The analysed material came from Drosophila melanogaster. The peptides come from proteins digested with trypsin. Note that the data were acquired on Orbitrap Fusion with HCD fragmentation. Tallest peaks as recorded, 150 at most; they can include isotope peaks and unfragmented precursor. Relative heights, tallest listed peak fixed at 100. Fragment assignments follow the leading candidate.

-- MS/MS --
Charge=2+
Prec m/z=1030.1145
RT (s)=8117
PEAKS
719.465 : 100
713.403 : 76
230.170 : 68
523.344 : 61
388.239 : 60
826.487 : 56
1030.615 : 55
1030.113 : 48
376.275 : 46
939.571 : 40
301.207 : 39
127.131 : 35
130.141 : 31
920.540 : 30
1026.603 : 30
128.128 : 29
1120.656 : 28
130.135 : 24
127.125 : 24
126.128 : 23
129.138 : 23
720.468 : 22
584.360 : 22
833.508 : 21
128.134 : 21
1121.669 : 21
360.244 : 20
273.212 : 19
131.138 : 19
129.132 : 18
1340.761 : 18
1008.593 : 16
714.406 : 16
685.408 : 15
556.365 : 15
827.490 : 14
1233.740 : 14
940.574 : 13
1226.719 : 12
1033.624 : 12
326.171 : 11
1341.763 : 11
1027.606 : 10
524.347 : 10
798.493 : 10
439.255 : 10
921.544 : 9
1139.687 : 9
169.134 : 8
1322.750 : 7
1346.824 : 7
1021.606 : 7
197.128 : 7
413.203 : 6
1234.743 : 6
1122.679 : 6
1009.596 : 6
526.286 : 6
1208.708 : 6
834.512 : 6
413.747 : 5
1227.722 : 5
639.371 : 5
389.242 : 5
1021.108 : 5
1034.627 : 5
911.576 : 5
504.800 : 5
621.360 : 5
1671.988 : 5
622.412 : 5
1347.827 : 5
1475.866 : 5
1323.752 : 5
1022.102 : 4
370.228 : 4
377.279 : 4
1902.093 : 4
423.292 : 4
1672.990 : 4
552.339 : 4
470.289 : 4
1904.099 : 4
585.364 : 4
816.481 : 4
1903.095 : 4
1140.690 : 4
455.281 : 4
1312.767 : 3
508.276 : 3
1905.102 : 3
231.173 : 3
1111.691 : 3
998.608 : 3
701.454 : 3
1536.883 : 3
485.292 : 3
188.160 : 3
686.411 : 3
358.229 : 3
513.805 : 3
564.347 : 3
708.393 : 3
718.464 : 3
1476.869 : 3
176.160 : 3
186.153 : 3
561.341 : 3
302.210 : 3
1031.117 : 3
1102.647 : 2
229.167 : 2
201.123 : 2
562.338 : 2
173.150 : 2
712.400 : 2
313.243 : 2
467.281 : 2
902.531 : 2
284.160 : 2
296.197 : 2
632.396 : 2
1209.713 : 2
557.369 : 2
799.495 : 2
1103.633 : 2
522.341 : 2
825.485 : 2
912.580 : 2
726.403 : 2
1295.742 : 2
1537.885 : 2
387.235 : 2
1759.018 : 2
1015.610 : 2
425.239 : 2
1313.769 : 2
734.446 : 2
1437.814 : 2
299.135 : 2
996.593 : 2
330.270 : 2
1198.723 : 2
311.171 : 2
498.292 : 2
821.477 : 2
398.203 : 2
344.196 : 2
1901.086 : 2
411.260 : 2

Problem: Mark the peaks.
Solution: y1 (376.28), y2 (523.34), y3 (622.41), y4 (719.47), y5 (833.51), y6 (920.54), y7 (1033.62), y8 (1120.66), y9 (1233.74), y10 (1346.82), y11 (1475.87), y13 (1671.99), y14 (1759.02), b1 (301.21), b2 (388.24), b3 (485.29), b4 (584.36), b5 (713.40), b6 (826.49), b7 (939.57), b8 (1026.60), b9 (1139.69), b10 (1226.72), b11 (1340.76), b12 (1437.81), b13 (1536.88), y4-H2O (701.45), y5-NH3 (816.48), y6-H2O (902.53), y7-H2O (1015.61), y8-H2O (1102.65), y8-NH3 (1103.63), b2-H2O (370.23), b3-H2O (467.28), b8-H2O (1008.59), b10-H2O (1208.71), b11-H2O (1322.75), a1 (273.21), a2 (360.24), a4 (556.37), a5 (685.41), a6 (798.49), a7 (911.58), a8 (998.61), a9 (1111.69), a10 (1198.72), a11 (1312.77), precursor-H2O^2 (1021.11), precursor^2 (1030.11), internal PV-CO (169.13), internal PV (197.13), internal LS (201.12), internal SPV (284.16), internal SNP (299.14), internal NPV (311.17), internal PVE (326.17), internal PVF (344.20), internal SNPV (398.20), internal SPVE (413.20), internal PVEL (439.26), internal PVELL (552.34), internal PVELLS (639.37), tag ion (230.17), reporter ion (126.13), reporter ion (127.13), reporter ion (127.13), reporter ion (128.13), reporter ion (128.13), reporter ion (129.13), reporter ion (129.14), reporter ion (130.14), reporter ion (130.14), reporter ion (131.14), tag ion M+1 (231.17), b1 M+1 (302.21), y1 M+1 (377.28), b2 M+1 (389.24), y2 M+1 (524.35), a4 M+1 (557.37), b4 M+1 (585.36), a5 M+1 (686.41), b5 M+1 (714.41), y4 M+1 (720.47), a6 M+1 (799.50), b6 M+1 (827.49), y5 M+1 (834.51), a7 M+1 (912.58), y6 M+1 (921.54), b7 M+1 (940.57), b8-H2O M+1 (1009.60), precursor-H2O^2 M+1 (1021.61), precursor-H2O^2 M+2 (1022.10), b8 M+1 (1027.61), precursor^2 M+1 (1030.62), precursor^2 M+2 (1031.12), y7 M+1 (1034.63), b9 M+1 (1140.69), b10-H2O M+1 (1209.71), b10 M+1 (1227.72), y9 M+1 (1234.74), a11 M+1 (1313.77), b11-H2O M+1 (1323.75), b11 M+1 (1341.76), y10 M+1 (1347.83), y11 M+1 (1476.87), b13 M+1 (1537.89), y13 M+1 (1672.99)

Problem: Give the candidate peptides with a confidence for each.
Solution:
1) [TMT6plex]-ASPVELLSLSNPVFK[TMT6plex] [0.99]

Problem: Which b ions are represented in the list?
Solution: b1, b2, b3, b4, b5, b6, b7, b8, b9, b10, b11, b12 and b13.

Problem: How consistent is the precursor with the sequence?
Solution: Error +0.7 ppm vs. calculated m/z 1030.1138.

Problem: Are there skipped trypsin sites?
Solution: None.